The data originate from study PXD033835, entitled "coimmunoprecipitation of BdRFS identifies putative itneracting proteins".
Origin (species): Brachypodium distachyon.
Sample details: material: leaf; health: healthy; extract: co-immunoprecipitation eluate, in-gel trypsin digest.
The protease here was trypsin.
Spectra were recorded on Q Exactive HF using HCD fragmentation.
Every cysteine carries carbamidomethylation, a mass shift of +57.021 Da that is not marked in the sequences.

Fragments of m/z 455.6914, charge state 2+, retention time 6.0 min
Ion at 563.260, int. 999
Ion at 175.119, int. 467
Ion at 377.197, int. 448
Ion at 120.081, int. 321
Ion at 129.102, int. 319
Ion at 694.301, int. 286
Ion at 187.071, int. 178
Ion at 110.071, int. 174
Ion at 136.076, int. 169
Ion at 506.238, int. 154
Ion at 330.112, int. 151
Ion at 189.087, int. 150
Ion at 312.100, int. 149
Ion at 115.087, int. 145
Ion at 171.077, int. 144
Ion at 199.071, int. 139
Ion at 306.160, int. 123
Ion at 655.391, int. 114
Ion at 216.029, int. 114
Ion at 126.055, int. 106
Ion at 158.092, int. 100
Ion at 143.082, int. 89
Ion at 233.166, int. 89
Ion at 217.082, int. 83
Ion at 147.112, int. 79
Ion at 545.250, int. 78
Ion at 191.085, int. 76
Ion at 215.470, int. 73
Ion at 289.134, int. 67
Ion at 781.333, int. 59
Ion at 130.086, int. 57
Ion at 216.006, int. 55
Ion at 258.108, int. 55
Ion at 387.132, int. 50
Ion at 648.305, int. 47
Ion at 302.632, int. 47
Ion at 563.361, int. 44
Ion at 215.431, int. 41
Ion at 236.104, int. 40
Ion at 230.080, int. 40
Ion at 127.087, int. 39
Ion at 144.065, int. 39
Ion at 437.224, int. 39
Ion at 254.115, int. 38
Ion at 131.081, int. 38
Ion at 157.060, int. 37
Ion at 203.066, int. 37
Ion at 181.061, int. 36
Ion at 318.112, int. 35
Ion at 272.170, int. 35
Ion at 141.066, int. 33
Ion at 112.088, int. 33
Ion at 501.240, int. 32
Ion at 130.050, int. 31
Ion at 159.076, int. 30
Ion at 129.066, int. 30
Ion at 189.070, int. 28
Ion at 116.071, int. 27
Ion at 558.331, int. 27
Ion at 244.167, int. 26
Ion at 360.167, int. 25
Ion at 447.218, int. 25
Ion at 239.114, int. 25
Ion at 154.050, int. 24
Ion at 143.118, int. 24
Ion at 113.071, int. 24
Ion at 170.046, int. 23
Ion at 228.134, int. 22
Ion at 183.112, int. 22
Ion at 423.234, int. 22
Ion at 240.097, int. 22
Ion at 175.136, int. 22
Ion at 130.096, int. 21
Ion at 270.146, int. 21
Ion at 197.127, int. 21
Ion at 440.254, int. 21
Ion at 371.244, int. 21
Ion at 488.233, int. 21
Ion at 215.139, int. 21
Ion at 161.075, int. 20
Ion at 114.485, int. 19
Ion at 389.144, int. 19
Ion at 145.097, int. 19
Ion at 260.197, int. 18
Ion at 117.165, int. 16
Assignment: ESMGEAMR [firm]
Mods: none
Monoisotopic mass: 909.3684 Da
Precursor mass error: -0.2 ppm
Intensity explained: 52%
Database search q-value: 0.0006
Taxon: Brachypodium distachyon
Neutral mass: 909.368 Da
Order taken from the database: none
Ions assigned:
112.088 R-NH3 immonium
158.092 y1-NH3
159.076 internal GE-CO
161.075 internal MG-CO
175.119 y1
187.071 internal GE
189.070 internal MG
189.087 a2
199.071 b2-H2O
217.082 b2
240.097 internal GEA-H2O
258.108 internal GEA
289.134 y2-NH3
306.160 y2
318.112 internal MGE
330.112 b3-H2O
360.167 y3-NH3
377.197 y3
387.132 b4-H2O
488.233 y4-H2O
506.238 y4
545.250 y5-H2O
563.260 y5
694.301 y6
781.333 y7